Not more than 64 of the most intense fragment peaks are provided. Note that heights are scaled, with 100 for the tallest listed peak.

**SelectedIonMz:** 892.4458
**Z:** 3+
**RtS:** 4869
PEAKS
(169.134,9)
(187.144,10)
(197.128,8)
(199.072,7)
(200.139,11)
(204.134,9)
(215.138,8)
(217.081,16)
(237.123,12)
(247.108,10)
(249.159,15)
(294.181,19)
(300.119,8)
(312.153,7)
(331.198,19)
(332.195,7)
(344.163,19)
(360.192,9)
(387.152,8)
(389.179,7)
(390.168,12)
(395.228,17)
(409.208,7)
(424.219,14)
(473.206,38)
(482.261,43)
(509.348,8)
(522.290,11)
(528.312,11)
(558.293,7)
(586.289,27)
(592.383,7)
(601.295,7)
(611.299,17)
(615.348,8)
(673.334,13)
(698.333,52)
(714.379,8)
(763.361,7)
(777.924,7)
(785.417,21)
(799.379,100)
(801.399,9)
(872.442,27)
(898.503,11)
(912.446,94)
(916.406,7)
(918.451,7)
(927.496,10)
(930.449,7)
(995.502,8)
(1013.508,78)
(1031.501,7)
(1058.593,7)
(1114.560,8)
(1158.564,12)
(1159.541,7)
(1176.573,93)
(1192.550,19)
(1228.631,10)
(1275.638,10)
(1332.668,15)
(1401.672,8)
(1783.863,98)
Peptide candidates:
1) LAKPVM(ox)ELSENN(deam)GVYTLTSESTFK (0.60)
2) LAKPVM(ox)ELSENNGVYTLTSESTFK isolated at M+1 (0.35)
Source protein: Fatty acid-binding protein, muscle (g.19234, A0A1B6FBH7)
Location: 70-93
Explained peaks under the best match:
mz,ion
799.379,y7
1176.573,y10
1013.508,y9
698.333,y6
482.261,y4
473.206,internal-PVM(ox)E
586.289,internal-PVM(ox)EL
785.417,b7
344.163,internal-PVM(ox)
294.181,y2
395.228,y3
611.299,y5
217.081,internal-SE
1332.668,y12
390.168,internal-M(ox)EL
1158.564,y10-H2O
200.139,internal-AK
898.503,b8
1275.638,y11
1228.631,b11
187.144,internal-TL-CO
1114.560,b10
509.348,b5
995.502,y9-H2O
197.128,b4-NH3²⁺
215.138,internal-TL
592.383,b6-CH4SO
930.449,b17-NH3²⁺
1159.541,y10-NH3
199.072,internal-SE-H2O

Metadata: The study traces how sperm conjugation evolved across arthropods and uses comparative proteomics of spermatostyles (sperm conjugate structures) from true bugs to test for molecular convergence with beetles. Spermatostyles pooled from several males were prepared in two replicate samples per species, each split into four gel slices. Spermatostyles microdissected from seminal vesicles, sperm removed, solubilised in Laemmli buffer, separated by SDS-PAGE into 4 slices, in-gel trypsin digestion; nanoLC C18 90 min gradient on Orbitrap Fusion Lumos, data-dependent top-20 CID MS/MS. Recorded for this sample: organism: Cuerna striata; material: spermatostyles (pooled from several males); extract: SDS-PAGE gel slice, in-gel tryptic digest; fraction: gel slice 4. Proteins were proteolysed with trypsin. Instrument: Orbitrap Fusion Lumos.